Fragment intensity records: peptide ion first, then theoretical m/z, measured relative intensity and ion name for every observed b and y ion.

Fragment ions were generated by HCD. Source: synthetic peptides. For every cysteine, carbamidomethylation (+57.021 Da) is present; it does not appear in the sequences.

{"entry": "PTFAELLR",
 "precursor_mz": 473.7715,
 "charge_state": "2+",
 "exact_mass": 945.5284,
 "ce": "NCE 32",
 "data": [[175.119, 12, "y1"], [199.108, 24, "b2"], [288.203, 3, "y2"], [346.176, 3, "b3"], [401.287, 11, "y3"], [417.213, 2, "b4"], [530.330, 16, "y4"], [601.367, 43, "y5"], [748.435, 100, "y6"], [849.483, 93, "y7"]]}

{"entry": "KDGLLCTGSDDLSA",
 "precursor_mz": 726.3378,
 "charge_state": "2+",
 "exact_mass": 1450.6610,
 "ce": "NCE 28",
 "data": [[177.087, 100, "y2"], [244.129, 11, "b2"], [290.171, 4, "y3"], [414.235, 14, "b4"], [524.242, 5, "b10^2"], [527.319, 36, "b5"], [581.756, 40, "b11^2"], [638.298, 12, "b12^2"], [681.814, 20, "b13^2"], [687.349, 23, "b6"], [765.326, 5, "y8"], [788.397, 18, "b7"], [845.419, 7, "b8"], [925.357, 4, "y9"], [932.451, 7, "b9"], [1038.441, 3, "y10"], [1047.478, 10, "b10"], [1162.505, 68, "b11"], [1275.589, 32, "b12"]]}

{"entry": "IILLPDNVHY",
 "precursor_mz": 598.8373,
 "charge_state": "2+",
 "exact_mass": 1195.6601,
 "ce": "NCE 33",
 "data": [[182.081, 15, "y1"], [227.175, 91, "b2"], [319.140, 46, "y2"], [340.259, 45, "b3"], [372.669, 17, "y6^2"], [418.208, 5, "y3"], [429.211, 2, "y7^2"], [453.344, 2, "b4"], [532.251, 9, "y4"], [647.278, 4, "y5"], [744.331, 100, "y6"], [857.415, 23, "y7"], [970.499, 39, "y8"], [1083.583, 3, "y9"]]}

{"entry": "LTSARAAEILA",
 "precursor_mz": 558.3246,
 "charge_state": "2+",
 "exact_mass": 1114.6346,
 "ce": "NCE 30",
 "data": [[203.139, 34, "y2"], [215.139, 10, "b2"], [316.223, 1, "y3"], [336.195, 1, "b7^2"], [400.717, 16, "b8^2"], [457.259, 10, "b9^2"], [513.801, 1, "b10^2"], [529.309, 2, "b5"], [671.383, 4, "b7"], [743.441, 1, "y7"], [800.426, 75, "b8"], [901.510, 12, "y9"], [913.510, 100, "b9"], [1002.558, 3, "y10"], [1026.594, 3, "b10"]]}

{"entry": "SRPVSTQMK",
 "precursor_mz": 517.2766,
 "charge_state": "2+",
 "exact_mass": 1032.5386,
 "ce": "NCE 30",
 "data": [[147.113, 85, "y1"], [244.140, 32, "b2"], [278.153, 46, "y2"], [378.704, 9, "b7^2"], [395.710, 8, "y7^2"], [406.212, 2, "y3"], [440.262, 16, "b4"], [444.224, 2, "b8^2"], [507.260, 8, "y4"], [527.294, 16, "b5"], [594.292, 14, "y5"], [628.341, 34, "b6"], [756.400, 100, "b7"], [790.413, 51, "y7"], [887.440, 66, "b8"]]}

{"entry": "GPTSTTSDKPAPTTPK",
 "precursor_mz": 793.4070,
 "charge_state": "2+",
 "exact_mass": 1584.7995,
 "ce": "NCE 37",
 "data": [[147.113, 22, "y1"], [155.081, 33, "b2"], [244.166, 100, "y2"], [256.129, 23, "b3"], [343.161, 4, "b4"], [345.213, 15, "y3"], [543.314, 45, "y5"], [614.351, 7, "y6"], [711.404, 45, "y7"], [839.499, 23, "y8"], [875.411, 5, "b9"], [954.525, 10, "y9"], [1041.557, 17, "y10"], [1043.500, 8, "b11"], [1142.605, 25, "y11"], [1243.653, 11, "y12"], [1330.685, 11, "y13"], [1431.733, 7, "y14"]]}

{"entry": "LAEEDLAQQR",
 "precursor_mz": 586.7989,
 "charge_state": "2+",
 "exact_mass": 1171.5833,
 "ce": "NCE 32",
 "data": [[175.119, 60, "y1"], [185.128, 53, "b2"], [303.178, 15, "y2"], [314.171, 11, "b3"], [431.236, 29, "y3"], [502.273, 59, "y4"], [558.241, 8, "b5"], [615.357, 42, "y5"], [730.384, 62, "y6"], [859.427, 62, "y7"], [988.469, 100, "y8"], [1059.506, 40, "y9"]]}